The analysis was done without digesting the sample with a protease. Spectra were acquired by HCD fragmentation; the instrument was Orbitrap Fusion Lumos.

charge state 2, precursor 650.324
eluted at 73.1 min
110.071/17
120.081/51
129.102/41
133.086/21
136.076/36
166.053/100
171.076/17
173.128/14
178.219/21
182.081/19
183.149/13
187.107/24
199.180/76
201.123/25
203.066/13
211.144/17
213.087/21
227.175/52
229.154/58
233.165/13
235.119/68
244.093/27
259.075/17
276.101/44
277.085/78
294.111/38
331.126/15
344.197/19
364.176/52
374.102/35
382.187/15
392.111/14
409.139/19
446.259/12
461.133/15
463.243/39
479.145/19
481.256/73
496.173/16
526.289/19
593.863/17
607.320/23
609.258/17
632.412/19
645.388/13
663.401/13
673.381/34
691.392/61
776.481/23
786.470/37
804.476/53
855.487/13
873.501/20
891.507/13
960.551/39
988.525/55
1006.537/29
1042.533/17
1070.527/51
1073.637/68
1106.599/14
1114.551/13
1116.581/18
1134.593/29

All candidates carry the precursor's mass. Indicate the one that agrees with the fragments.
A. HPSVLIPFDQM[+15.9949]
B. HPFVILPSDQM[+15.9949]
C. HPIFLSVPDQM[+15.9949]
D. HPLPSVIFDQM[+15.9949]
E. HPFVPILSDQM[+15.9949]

Option E. b and y ion matches: 8 for A, 12 for B, 8 for C, 8 for D and 14 for E.

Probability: 0.99
Assignments:
m/z 166.053: y1
m/z 294.111: y2
m/z 409.139: y3
m/z 496.173: y4
m/z 609.258: y5
m/z 235.119: b2
m/z 382.187: b3
m/z 481.256: b4
m/z 691.392: b6
m/z 804.476: b7
m/z 891.507: b8
m/z 446.259: b8²⁺
m/z 1006.537: b9
m/z 1134.593: b10
m/z 276.101: y2-H2O
m/z 277.085: y2-NH3
m/z 392.111: y3-NH3
m/z 479.145: y4-NH3
m/z 364.176: b3-H2O
m/z 463.243: b4-H2O
m/z 673.381: b6-H2O
m/z 786.470: b7-H2O
m/z 873.501: b8-H2O
m/z 988.525: b9-H2O
m/z 1116.581: b10-H2O
m/z 663.401: a6
m/z 776.481: a7
m/z 1106.599: a10
m/z 173.128: int(LS-CO)
m/z 183.149: int(PI-CO)
m/z 199.180: int(IL-CO)
m/z 201.123: int(LS)
m/z 203.066: int(SD)
m/z 211.144: int(PI)
m/z 227.175: int(IL)
m/z 244.093: int(DQ)
m/z 331.126: int(SDQ)
m/z 344.197: int(PFV)
m/z 526.289: int(PILSD)
m/z 110.071: imm H
m/z 120.081: imm F